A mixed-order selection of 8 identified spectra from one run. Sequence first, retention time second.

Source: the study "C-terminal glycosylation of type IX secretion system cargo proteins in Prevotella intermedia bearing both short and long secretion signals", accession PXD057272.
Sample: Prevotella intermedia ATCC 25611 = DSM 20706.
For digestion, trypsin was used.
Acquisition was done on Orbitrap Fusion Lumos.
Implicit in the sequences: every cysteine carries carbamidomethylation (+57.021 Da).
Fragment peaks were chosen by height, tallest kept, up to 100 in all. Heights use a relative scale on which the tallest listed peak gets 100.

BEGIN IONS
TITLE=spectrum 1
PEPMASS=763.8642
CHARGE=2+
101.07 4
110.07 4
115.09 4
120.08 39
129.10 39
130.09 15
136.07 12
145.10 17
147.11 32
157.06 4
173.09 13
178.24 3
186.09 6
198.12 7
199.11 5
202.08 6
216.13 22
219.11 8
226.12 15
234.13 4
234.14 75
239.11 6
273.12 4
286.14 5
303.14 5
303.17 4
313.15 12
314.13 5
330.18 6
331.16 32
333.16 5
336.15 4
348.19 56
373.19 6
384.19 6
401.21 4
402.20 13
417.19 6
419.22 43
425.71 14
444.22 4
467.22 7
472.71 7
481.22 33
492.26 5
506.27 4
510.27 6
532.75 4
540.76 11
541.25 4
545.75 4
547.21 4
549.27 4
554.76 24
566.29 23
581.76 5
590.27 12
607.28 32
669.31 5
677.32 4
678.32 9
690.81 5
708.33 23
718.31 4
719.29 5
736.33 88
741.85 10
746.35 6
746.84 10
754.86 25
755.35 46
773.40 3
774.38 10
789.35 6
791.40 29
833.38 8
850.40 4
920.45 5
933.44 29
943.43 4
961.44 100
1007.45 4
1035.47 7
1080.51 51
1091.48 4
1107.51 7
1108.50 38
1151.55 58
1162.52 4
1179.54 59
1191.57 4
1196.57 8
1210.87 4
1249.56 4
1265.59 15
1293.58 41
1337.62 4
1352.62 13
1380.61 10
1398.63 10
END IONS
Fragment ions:
  101.07 immonium Q
  120.08 immonium F
  129.10 y1-H2O
  130.09 y1-NH3
  136.07 immonium Y
  145.10 a2
  147.11 y1
  173.09 b2
  186.09 AN internal
  198.12 PQ-CO internal
  202.08 NS internal
  216.13 y2-H2O
  219.11 FA internal
  226.12 PQ internal
  234.14 y2
  273.12 ANS internal
  330.18 y3-H2O
  331.16 y3-NH3
  333.16 FAN internal
  336.15 b3
  348.19 y3
  373.19 PQF internal
  401.21 y4-H2O
  402.20 y4-NH3
  417.19 b7 2+
  419.22 y4
  444.22 PQFA internal
  481.22 b8 2+
  492.26 b4
  545.75 b9-H2O 2+
  549.27 y5-NH3
  554.76 b9 2+
  566.29 y5
  581.76 b10-NH3 2+
  590.27 b10 2+
  607.28 b5
  669.31 y11-NH3 2+
  677.32 y6-NH3
  690.81 b12 2+
  708.33 a6
  718.31 b6-H2O
  719.29 b6-NH3
  736.33 b6
  754.86 precursor-H2O 2+
  755.35 precursor-NH3 2+
  773.40 y7-H2O
  774.38 y7-NH3
  791.40 y7
  833.38 b7
  920.45 y8
  933.44 a8
  943.43 b8-H2O
  961.44 b8
  1035.47 y9
  1080.51 a9
  1091.48 b9-NH3
  1108.50 b9
  1151.55 a10
  1162.52 b10-NH3
  1179.54 b10
  1191.57 y10
  1265.59 a11
  1293.58 b11
  1352.62 a12
  1380.61 b12
Peptide call: TAYRDEPQFANSK [firm]
tR = 23.3 min

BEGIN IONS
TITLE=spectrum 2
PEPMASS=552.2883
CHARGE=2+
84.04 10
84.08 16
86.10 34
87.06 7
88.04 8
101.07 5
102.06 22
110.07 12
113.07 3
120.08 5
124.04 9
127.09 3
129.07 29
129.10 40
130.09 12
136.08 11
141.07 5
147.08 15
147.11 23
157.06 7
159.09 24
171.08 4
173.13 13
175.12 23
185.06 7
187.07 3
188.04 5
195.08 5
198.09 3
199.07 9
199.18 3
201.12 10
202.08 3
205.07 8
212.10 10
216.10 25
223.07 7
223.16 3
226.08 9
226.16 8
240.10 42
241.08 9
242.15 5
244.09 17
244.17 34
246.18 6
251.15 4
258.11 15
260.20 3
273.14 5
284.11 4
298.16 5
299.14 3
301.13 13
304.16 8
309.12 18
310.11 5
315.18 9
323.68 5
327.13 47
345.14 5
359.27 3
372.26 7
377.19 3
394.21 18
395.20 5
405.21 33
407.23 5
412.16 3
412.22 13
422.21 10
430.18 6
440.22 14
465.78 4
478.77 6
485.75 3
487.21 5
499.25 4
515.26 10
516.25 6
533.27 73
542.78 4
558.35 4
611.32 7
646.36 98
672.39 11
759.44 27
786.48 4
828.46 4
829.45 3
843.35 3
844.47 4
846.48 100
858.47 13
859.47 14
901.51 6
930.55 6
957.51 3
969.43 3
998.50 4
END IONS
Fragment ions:
  84.04 immonium E-H2O
  86.10 immonium L/I
  101.07 immonium Q
  102.06 a1
  173.13 SL-CO internal
  175.12 y1
  198.09 QS-H2O internal
  201.12 SL internal
  216.10 QS internal
  240.10 b2-H2O
  241.08 b2-NH3
  242.15 LQ internal
  258.11 b2
  304.16 y2
  323.68 y5 2+
  327.13 b3-H2O
  345.14 b3
  405.21 y3
  440.22 b4-H2O
  478.77 y8-H2O 2+
  515.26 y4-H2O
  516.25 y4-NH3
  533.27 y4
  646.36 y5
  759.44 y6
  828.46 y7-H2O
  829.45 y7-NH3
  846.48 y7
  957.51 y8-NH3
Peptide call: EQSLLQTER [firm]
Probable co-eluting peptide: NEWNWKPK/2 at m/z 551.28, with y1 147.11, b2 244.09, y2 244.17, y3 372.26, b3 430.18, y4 558.35, y5 672.39, y6 858.47
tR = 26.7 min

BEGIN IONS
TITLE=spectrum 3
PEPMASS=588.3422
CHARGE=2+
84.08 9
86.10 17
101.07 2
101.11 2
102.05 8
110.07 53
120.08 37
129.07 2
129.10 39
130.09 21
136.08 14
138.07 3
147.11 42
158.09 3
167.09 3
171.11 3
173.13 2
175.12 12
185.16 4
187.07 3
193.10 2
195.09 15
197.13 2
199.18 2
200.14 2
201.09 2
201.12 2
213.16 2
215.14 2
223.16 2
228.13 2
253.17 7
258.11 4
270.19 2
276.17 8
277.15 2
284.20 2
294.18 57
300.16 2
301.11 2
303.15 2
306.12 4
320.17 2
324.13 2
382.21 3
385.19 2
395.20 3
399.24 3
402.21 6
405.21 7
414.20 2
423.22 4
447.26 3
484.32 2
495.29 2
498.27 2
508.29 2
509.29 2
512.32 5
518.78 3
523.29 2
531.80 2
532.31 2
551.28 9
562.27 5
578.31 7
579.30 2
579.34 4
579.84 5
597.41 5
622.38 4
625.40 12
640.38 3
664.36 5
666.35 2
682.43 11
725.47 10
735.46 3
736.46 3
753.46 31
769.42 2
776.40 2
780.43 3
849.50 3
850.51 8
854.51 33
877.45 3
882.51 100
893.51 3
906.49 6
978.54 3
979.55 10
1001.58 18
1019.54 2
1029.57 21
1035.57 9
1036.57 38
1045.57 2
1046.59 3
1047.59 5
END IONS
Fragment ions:
  84.08 immonium K-NH3
  86.10 immonium L/I
  101.07 GA-CO internal
  101.11 immonium K
  102.05 immonium E
  120.08 immonium F
  129.07 GA internal
  129.10 y1-H2O
  130.09 y1-NH3
  147.11 y1
  171.11 IG internal
  201.09 AE internal
  253.17 b2-NH3
  258.11 GAE internal
  270.19 b2
  276.17 y2-H2O
  277.15 y2-NH3
  284.20 IIG internal
  294.18 y2
  382.21 b3-NH3
  399.24 b3
  405.21 y3-H2O
  423.22 y3
  484.32 a4
  495.29 b4-NH3
  512.32 b4
  523.29 y9-NH3 2+
  531.80 y9 2+
  551.28 y5
  579.34 precursor-H2O 2+
  579.84 precursor-H2O 2+ 13C
  597.41 a5
  625.40 b5
  664.36 y6
  682.43 b6
  725.47 a7
  753.46 b7
  854.51 a8
  882.51 b8
  906.49 y8
  1001.58 a9
  1029.57 b9
  1045.57 y9-NH3
Peptide call: IREIIGAEFK [firm]
tR = 31.1 min

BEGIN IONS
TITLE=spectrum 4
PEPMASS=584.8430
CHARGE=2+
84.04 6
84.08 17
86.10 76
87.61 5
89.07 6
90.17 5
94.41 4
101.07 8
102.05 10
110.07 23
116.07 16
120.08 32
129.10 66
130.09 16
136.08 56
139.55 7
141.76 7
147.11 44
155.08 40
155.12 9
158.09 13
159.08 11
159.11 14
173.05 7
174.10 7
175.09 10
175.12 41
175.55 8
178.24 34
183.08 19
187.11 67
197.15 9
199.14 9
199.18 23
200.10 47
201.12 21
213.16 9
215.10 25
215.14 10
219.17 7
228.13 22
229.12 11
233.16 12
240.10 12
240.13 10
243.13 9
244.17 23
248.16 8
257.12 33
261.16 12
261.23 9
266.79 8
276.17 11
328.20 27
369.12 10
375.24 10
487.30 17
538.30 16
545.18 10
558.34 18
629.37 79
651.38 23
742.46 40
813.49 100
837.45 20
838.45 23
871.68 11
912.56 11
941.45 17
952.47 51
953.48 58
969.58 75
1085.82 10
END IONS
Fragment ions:
  84.04 immonium Q-NH3
  86.10 immonium L/I
  101.07 immonium Q
  158.09 y1-NH3
  175.12 y1
  183.08 b2-NH3
  200.10 b2
  228.13 GVA internal
  240.10 b3-NH3
  257.12 b3
  487.30 y4
  558.34 y5
  629.37 y6
  742.46 y7
  813.49 y8
  912.56 y9
  969.58 y10
Peptide call: AQGVAIAAAIQR [firm]
tR = 32.3 min

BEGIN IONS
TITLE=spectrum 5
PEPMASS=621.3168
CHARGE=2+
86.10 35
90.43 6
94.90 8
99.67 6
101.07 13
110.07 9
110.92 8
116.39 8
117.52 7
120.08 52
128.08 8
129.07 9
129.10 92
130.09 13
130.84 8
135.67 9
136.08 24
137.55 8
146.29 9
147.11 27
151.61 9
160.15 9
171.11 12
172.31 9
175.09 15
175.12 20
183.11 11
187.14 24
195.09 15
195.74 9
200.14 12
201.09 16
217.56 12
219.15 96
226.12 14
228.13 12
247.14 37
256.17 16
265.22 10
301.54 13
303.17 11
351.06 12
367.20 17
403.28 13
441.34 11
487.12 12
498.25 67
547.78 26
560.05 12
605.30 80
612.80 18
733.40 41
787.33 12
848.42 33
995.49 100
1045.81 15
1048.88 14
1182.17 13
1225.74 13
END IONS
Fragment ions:
  120.08 immonium F
  175.12 y1
  219.15 a2
  247.14 b2
  367.20 y7 2+
  498.25 y9 2+
  547.78 y10 2+
  605.30 y6
  612.80 precursor-NH3 2+
  733.40 y7
  848.42 y8
  995.49 y9
Peptide call: FVFDKGNTTGR [firm]
tR = 25.6 min

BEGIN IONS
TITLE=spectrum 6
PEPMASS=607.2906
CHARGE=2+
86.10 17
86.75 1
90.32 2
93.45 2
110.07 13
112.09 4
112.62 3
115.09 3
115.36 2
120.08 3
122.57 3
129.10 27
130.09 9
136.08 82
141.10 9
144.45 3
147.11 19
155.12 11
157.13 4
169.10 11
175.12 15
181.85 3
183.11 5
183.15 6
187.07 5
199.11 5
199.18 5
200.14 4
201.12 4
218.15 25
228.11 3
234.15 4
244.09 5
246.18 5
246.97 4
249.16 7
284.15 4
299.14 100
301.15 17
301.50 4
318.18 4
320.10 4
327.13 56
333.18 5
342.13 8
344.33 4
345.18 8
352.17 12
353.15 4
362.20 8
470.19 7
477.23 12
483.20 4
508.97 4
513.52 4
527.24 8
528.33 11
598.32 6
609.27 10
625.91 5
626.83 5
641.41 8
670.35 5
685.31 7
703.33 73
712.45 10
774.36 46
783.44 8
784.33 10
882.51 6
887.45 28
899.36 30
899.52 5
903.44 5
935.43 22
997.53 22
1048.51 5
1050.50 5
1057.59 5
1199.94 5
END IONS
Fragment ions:
  86.10 immonium L/I
  129.10 y1-H2O
  130.09 y1-NH3
  136.08 immonium Y
  141.10 AP-CO internal
  147.11 y1
  169.10 AP internal
  234.15 y2
  244.09 DQ internal
  299.14 a2
  327.13 b2
  342.13 PED internal
  345.18 y3-NH3
  352.17 y6 2+
  362.20 y3
  470.19 PEDQ internal
  477.23 y4
  685.31 y6-H2O
  703.33 y6
  774.36 y7
  887.45 y8
  1050.50 y9
Peptide call: YYIAPEDQSK [firm]
Probable co-eluting peptide: IIDRGDIVDAK/2 at m/z 607.84, with y2 218.15, y3 333.18, b6 670.35, b7 783.44, b9 997.53
tR = 26.5 min

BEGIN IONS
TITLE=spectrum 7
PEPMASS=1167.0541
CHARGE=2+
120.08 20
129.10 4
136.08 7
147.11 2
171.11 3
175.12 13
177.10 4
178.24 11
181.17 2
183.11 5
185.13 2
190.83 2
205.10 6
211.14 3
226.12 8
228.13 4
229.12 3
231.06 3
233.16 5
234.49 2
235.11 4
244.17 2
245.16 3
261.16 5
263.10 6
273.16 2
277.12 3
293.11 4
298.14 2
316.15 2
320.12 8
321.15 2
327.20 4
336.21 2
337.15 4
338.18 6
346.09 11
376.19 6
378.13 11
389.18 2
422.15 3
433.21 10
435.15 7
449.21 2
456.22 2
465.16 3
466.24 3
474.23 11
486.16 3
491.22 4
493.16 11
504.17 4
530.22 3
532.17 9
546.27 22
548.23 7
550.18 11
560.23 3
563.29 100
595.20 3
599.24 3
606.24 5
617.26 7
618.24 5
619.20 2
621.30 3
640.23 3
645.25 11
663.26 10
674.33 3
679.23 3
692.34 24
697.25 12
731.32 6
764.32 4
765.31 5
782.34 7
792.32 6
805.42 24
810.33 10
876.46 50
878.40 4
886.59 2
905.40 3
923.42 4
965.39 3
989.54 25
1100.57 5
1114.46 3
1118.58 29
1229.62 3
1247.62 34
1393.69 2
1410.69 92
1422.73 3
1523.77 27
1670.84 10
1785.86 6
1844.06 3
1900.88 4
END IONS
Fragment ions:
  120.08 immonium F
  136.08 immonium Y
  171.11 b2
  175.12 y1
  177.10 GF-CO internal
  185.13 IA internal
  205.10 GF internal
  226.12 PQ internal
  231.06 DD internal
  233.16 FI-CO internal
  235.11 FD-CO internal
  261.16 FI internal
  263.10 FD internal
  293.11 YE internal
  320.12 GFD internal
  321.15 y2-NH3
  338.18 y2
  346.09 DDD internal
  376.19 DFI internal
  378.13 FDD internal
  389.18 PQY internal
  422.15 YEE internal
  433.21 b4
  435.15 GFDD internal
  449.21 y3-NH3
  466.24 y3
  491.22 DDFI internal
  493.16 FDDD internal
  530.22 b5-H2O
  546.27 y4-NH3
  548.23 b5
  563.29 y4
  645.25 b6-H2O
  663.26 b6
  692.34 y5
  782.34 a7
  792.32 b7-H2O
  805.42 y6
  810.33 b7
  876.46 y7
  905.40 b8-H2O
  923.42 b8
  989.54 y8
  1100.57 y9-H2O
  1118.58 y9
  1229.62 y10-H2O
  1247.62 y10
  1410.69 y11
  1523.77 y12
  1670.84 y13
  1785.86 y14
  1900.88 y15
Peptide call: IGFDDDFIYEEIALEPQYR [firm]
tR = 58.4 min

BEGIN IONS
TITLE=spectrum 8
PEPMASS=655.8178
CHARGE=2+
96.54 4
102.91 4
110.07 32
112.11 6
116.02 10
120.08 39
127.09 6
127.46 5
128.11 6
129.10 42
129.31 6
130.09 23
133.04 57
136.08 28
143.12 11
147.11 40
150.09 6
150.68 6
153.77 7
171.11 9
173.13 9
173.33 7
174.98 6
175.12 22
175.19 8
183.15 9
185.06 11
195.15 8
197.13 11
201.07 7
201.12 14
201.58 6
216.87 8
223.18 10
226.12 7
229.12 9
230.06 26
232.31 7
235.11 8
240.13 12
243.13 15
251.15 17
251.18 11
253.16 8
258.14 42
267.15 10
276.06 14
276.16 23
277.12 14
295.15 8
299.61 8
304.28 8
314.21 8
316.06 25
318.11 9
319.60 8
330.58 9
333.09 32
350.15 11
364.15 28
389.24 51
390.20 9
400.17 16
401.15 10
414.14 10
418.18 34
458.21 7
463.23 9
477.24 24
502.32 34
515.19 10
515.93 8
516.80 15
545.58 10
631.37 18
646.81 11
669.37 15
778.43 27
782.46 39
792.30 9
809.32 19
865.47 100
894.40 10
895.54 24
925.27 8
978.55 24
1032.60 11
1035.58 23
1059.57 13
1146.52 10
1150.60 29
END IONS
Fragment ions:
  120.08 immonium F
  129.10 y1-H2O
  130.09 y1-NH3
  133.04 a1
  143.12 GL-CO internal
  147.11 y1
  171.11 GL internal
  173.13 LS-CO internal
  201.12 LS internal
  235.11 SF internal
  243.13 EI internal
  258.14 y2-H2O
  276.06 b2
  276.16 y2
  277.12 FE internal
  333.09 b3
  364.15 SFE internal
  389.24 y3
  390.20 FEI internal
  477.24 LSFE internal
  502.32 y4
  515.19 b5-H2O
  631.37 y5
  646.81 precursor-H2O 2+
  778.43 y6
  809.32 b7
  865.47 y7
  978.55 y8
  1035.58 y9
  1146.52 b10-H2O
  1150.60 y10
Peptide call: CDGLSFEILEK [firm]
Probable co-eluting peptide: M(+15.99)EHLLSLFFR/2 at m/z 654.84, with y1 175.12, b3 414.14, y5 669.37, y6 782.46, y7 895.54, y8 1032.60
tR = 46.5 min